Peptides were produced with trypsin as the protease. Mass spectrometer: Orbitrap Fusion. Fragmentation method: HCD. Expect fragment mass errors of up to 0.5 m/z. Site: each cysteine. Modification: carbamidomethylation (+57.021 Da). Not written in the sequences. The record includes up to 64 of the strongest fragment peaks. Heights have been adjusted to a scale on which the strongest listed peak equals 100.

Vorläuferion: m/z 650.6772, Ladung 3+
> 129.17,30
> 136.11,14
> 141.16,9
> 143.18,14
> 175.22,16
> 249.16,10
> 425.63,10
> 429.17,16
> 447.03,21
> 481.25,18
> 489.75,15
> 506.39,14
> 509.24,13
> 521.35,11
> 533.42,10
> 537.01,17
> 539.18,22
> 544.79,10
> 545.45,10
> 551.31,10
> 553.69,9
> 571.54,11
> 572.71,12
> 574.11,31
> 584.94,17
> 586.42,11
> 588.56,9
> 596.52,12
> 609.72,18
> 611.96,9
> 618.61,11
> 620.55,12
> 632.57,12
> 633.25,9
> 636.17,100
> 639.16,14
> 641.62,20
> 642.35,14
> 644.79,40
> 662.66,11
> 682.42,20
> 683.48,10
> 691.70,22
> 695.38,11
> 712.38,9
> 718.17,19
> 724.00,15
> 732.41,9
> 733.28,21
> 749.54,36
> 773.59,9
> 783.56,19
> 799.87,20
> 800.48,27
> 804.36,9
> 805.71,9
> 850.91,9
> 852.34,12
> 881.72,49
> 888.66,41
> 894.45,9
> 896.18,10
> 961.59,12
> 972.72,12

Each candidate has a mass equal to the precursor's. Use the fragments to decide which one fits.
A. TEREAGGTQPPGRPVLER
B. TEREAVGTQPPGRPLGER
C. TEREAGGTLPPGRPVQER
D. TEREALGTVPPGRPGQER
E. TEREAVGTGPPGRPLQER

Choose B, TEREAVGTQPPGRPLGER. A count of matched b and y ions gives 5 for A, 11 for B, 6 for C, 7 for D and 8 for E.

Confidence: 99%
What each peak is: 175.22 [y1], 881.72 [y8], 489.75 [y9^2+], 682.42 [y13^2+], 718.17 [y14^2+], 574.11 [y16^3+], 888.66 [b17^2+], 644.79 [prec-H2O^3+]